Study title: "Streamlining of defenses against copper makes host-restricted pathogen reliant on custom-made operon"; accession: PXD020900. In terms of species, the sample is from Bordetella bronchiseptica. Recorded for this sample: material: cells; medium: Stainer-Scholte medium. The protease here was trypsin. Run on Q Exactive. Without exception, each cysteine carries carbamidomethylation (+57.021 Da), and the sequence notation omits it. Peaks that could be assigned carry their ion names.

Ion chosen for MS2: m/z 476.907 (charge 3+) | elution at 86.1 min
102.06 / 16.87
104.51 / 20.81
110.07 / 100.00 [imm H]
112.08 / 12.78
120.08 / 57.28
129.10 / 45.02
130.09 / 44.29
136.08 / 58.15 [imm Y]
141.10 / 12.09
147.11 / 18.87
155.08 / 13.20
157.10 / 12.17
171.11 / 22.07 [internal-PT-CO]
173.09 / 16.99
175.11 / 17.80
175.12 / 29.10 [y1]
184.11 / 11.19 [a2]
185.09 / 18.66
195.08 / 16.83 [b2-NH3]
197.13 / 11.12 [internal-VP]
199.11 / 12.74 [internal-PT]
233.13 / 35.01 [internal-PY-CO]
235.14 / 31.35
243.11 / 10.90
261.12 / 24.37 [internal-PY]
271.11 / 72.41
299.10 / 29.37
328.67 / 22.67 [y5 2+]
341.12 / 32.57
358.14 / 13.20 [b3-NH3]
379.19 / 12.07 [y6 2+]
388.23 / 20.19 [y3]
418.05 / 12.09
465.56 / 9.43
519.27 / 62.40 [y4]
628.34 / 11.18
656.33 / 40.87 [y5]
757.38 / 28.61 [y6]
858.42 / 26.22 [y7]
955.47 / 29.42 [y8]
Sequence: NPYVPTTHMNVR
Assignment confidence: 99%
Alternatives: none
PTMs: none
Molecular formula: C62H97N19O18S
Monoisotopic mass: 1427.6980 Da
Share of listed intensity explained: 53%
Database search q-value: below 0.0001
Source protein: Oxygen-dependent coproporphyrinogen-III oxidase (hemF, Q7WL80)
Protein positions: 100-111
Observed mass: 1427.699 Da
Order not shown by the fragments: N1-V4, N10-V11